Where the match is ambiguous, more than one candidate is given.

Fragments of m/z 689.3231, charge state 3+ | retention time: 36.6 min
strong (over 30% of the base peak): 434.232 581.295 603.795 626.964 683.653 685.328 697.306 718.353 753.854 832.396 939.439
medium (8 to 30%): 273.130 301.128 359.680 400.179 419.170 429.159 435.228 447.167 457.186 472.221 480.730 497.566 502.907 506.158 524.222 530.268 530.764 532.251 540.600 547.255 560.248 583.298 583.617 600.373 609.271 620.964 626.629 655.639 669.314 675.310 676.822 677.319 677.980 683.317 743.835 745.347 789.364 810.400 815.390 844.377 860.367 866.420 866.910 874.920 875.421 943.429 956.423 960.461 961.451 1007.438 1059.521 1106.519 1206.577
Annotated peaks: 434.232 y4; 581.295 y5 +F; 718.353 y6 +H; 359.680 y6^2+; 832.396 y7 +N; 960.461 y8 +Q; 480.730 y8^2+; 1059.521 y9 +V; 530.268 y9^2+; 1206.577 y10 +F; 603.795 y10^2+; 685.328 y11^2+ +Y; 753.854 y12^2+ +H; 810.400 y13^2+ +L; 874.920 y14^2+ +E; 583.617 y14^3+; 939.439 y15^2+ +E; 626.629 y15^3+; 655.639 y16^3+ +S; 447.167 b4; 560.248 b5 +L; 697.306 b6 +H; 860.367 b7 +Y; 1007.438 b8 +F; 943.429 y8-NH3; 472.221 y8-NH3^2+; 676.822 y11-NH3^2+; 745.347 y12-NH3^2+; 429.159 b4-H2O; 609.271 b10-NH3^2+; 419.170 a4; 532.251 a5; 669.314 a6; 683.317 p-H2O^3+; 683.653 p-NH3^3+; 273.130 int HY-CO; 301.128 int HY; 626.964 y15^3+ isotope; 677.319 y11-NH3^2+ isotope; 875.421 y14^2+ isotope
Interpretation: TSEELHYFVQNHFTSAR
Estimated confidence: 99%
Calculated monoisotopic mass: 2064.9654 Da
Bonds covered: 13 of 16
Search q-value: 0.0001
Measured neutral mass: 2064.947 Da

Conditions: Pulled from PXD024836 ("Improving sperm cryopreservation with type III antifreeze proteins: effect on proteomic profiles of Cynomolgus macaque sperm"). Recorded for this sample: organism: Macaca fascicularis; material: sperm. Cleavage enzyme: trypsin. Spectra were acquired on timsTOF Pro.